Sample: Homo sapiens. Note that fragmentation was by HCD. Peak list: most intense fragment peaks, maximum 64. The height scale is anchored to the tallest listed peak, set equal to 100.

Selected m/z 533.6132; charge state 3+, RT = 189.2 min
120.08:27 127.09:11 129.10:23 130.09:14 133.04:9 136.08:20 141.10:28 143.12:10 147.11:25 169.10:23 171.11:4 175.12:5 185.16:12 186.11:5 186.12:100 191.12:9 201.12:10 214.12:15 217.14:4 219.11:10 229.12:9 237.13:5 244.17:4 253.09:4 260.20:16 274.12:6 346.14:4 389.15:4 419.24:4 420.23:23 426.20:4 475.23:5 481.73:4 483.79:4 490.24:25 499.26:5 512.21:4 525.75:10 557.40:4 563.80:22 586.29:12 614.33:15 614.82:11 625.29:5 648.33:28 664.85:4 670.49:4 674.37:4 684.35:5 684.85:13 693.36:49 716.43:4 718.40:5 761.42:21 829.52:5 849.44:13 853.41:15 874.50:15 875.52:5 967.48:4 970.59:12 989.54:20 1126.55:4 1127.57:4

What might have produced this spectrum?
NVGTTHDLLDIC[+57.0215]LK (0.99)

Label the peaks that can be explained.
129.10 [y1-H2O] | 130.09 [y1-NH3] | 133.04 [imm C(cam)] | 147.11 [y1] | 186.12 [a2] | 201.12 [internal DL-CO] | 214.12 [b2] | 229.12 [internal DL] | 253.09 [internal HD] | 260.20 [y2] | 274.12 [internal IC[+57.0215]] | 389.15 [internal DIC[+57.0215]] | 420.23 [y3] | 563.80 [y9(2+)] | 614.33 [y10(2+)] | 648.33 [y5] | 664.85 [y11(2+)] | 684.35 [y12-H2O(2+)] | 693.36 [y12(2+)] | 761.42 [y6] | 874.50 [y7] | 989.54 [y8]

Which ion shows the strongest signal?
m/z 186.12 represents a2, namely the first 2 residues (NV), charge 1+, minus CO.

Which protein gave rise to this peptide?
Bleomycin hydrolase (BLMH, Q13867), residues 29 to 42.

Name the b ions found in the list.
b2.

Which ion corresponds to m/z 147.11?
m/z 147.11 = y1; the last residue (K), charge 1+.